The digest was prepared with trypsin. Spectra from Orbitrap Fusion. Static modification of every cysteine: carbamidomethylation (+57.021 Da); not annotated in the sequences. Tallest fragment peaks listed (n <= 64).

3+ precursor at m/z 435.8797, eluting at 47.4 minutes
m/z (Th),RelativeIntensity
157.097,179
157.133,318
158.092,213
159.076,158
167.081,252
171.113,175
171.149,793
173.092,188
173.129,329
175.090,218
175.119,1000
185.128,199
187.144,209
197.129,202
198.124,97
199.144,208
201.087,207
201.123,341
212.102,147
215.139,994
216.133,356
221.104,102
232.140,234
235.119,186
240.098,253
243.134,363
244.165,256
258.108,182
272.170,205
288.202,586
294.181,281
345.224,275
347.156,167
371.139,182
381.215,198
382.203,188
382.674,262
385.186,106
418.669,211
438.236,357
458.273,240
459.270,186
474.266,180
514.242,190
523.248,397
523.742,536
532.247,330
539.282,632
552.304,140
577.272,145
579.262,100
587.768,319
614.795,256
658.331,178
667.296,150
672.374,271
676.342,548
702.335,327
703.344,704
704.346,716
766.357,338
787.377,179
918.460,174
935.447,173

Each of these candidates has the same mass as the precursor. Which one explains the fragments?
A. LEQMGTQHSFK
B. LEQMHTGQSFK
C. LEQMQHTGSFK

Result: C, LEQMQHTGSFK.

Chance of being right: 0.99
Peak labels:
215.139  a_2
243.134  b_2
294.181  y_2
381.215  y_3
438.236  y_4
523.248  y_9-H2O++
523.742  y_9-NH3++
532.247  y_9++
539.282  y_5
587.768  y_10-H2O++
658.331  y_6-H2O
676.342  y_6
787.377  y_7-NH3
935.447  y_8